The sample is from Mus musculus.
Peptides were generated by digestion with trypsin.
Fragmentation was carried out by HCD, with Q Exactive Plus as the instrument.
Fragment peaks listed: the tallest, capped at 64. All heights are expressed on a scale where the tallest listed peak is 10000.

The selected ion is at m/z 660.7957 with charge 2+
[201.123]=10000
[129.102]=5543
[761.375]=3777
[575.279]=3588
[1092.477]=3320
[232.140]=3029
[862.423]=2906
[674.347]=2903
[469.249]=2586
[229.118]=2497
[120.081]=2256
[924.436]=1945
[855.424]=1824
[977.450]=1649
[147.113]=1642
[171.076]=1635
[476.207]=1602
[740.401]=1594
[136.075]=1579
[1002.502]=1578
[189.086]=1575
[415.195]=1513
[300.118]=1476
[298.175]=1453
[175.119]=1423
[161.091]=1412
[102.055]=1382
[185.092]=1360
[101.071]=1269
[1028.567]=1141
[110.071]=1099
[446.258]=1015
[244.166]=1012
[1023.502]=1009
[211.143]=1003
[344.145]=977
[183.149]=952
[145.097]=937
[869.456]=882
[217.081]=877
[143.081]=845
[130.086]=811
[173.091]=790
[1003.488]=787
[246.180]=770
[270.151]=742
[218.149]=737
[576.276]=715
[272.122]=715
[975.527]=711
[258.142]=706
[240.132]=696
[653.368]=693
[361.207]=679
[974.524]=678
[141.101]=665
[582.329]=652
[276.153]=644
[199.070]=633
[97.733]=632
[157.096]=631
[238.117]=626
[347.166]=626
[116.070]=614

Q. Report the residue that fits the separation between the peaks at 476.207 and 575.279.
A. Here the gap is 99.072, a match for valine (V) with its residue mass of 99.068.

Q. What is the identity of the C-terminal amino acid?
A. R = arginine.

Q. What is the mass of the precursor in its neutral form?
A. The value is 1319.577 Da, the product of (m/z − 1.00728) and 2.

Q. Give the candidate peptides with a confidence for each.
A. DLDDTSVVEDGR
Estimated confidence: good, 90%

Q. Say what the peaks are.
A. 102.055 imm(E); 175.119 y1; 201.123 a2; 229.118 b2; 232.140 y2; 344.145 b3; 347.166 y3; 476.207 y4; 575.279 y5; 674.347 y6; 761.375 y7; 862.423 y8; 977.450 y9; 1092.477 y10

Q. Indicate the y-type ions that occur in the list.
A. y1, y2, y3, y4, y5, y6, y7, y8, y9 and y10.